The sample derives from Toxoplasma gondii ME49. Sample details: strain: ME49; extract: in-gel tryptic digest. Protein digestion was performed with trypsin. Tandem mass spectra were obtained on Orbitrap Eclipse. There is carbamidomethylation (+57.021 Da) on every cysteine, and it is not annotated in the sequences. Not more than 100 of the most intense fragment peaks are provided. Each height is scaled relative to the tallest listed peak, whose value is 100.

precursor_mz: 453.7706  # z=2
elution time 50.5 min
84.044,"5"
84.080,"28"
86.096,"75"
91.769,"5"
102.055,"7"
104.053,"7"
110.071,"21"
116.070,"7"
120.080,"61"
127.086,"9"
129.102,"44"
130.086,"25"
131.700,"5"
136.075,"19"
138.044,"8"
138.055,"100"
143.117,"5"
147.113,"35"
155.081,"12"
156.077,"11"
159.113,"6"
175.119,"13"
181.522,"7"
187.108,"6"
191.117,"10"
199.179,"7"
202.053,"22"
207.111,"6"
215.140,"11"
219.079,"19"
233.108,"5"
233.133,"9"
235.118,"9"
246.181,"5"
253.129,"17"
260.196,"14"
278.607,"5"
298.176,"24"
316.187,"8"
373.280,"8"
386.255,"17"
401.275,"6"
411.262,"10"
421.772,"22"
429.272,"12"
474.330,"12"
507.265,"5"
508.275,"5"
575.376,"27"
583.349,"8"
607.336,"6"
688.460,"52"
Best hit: AM(+15.99)LTTLLK
ID confidence: very strong
Chemical formula: C40H75N9O12S; Precursor mass error: +1.2 ppm; Bonds covered: 6 of 7; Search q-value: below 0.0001; Protein's organism: Toxoplasma gondii; Stretches of unproven order: A1-M2
Peaks accounted for: y1 at 147.113, y2 at 260.196, y3 at 373.280, y4 at 474.330, y5 at 575.376, y6 at 688.460, b2 at 219.079, y1-18 at 129.102, y1-17 at 130.086, b2-64 at 155.081, b6-64 at 583.349, precursor-64^2+ at 421.772, internal-LTT-18 at 298.176, internal-LTT at 316.187, internal-LTTL at 429.272, imm. K-17 at 84.080, imm. L/I at 86.096, imm. M at 104.053